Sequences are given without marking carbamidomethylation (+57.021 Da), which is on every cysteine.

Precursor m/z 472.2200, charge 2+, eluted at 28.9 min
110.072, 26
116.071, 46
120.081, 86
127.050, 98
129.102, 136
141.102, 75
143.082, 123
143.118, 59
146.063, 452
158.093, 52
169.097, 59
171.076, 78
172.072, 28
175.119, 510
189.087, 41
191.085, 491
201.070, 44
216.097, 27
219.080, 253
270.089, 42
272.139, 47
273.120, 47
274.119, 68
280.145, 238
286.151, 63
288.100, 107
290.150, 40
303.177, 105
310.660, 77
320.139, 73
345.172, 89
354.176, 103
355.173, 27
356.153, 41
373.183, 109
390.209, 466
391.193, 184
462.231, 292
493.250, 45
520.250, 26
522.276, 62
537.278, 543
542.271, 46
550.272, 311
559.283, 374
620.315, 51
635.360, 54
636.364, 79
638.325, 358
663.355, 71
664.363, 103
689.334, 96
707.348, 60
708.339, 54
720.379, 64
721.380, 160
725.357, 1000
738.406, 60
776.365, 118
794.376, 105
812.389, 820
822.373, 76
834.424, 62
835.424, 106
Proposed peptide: MSSTFSQR
Estimated probability: 0.99
Alternative assignments: none in contention
PTMs: none
Molecular formula: C38H62N12O14S
Theoretical neutral mass: 942.4229 Da
Share of listed intensity explained: 57%
Protein match: U5 small nuclear ribonucleoprotein TSSC4 (TSSC4, Q9Y5U2)
Location: 85-92
Precursor neutral mass: 942.425 Da
Ion assignments:
y1	175.119
y2	303.177
y3	390.209
y4	537.278
y5	638.325
y6	725.357
y7	812.389
b2	219.080
y1-17	158.093
y2-17	286.151
y3-17	373.183
y4-17	520.250
y5-18	620.315
y5-18^2+	310.660
y6-18	707.348
y6-18^2+	354.176
y7-18	794.376
b2-18	201.070
b3-18	288.100
a2	191.085
ST-18 internal	171.076
ST internal	189.087
SQ internal	216.097
imm(F)	120.081

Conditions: The sample was obtained from Homo sapiens. Fragmentation was carried out by HCD.